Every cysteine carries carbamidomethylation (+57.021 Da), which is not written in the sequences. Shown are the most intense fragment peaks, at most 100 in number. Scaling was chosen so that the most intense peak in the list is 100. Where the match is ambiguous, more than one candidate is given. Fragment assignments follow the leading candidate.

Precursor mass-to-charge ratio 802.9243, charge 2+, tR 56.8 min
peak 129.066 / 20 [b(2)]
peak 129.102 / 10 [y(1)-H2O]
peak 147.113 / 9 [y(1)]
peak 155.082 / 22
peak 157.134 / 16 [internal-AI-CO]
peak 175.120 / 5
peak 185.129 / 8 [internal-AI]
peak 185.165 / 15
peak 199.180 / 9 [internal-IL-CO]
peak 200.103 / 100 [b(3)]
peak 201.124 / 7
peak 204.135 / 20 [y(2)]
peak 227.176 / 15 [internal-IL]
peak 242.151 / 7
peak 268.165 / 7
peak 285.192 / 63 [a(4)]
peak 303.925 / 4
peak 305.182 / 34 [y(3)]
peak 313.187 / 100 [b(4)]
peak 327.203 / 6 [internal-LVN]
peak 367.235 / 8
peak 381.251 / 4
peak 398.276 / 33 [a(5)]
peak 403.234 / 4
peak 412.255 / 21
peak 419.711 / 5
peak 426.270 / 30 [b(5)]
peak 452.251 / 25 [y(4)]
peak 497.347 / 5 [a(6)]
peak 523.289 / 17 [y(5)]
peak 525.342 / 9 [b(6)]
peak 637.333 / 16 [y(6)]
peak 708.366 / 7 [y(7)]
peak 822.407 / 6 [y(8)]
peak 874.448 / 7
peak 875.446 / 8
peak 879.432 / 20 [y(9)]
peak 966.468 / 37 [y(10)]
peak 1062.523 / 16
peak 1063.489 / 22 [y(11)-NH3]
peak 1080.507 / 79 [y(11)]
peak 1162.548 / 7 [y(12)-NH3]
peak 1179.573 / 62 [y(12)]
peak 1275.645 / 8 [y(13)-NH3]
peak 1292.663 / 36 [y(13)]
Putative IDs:
#1 GAAILVNSGNANAFTGK	99%
Chemical formula: C69H113N21O23; Theoretical neutral mass: 1603.8318 Da; Precursor mass error: +1.4 ppm; Explained intensity: 85%; Cleavages seen: 15 of 16; Source protein: Arginine biosynthesis bifunctional protein ArgJ (argJ, A1B590); Measured neutral mass: 1603.834 Da; Order taken from the database: G1-A2

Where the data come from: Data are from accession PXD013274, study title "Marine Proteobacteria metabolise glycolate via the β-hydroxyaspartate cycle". The biological material was derived from Paracoccus denitrificans PD1222. Conditions of this sample: strain: PD1222; material: cells; time: mid-exponential phase; extract: SDS lysate, tryptic peptides (SP3). Proteolytic enzyme: trypsin. Acquisition was done on Q Exactive.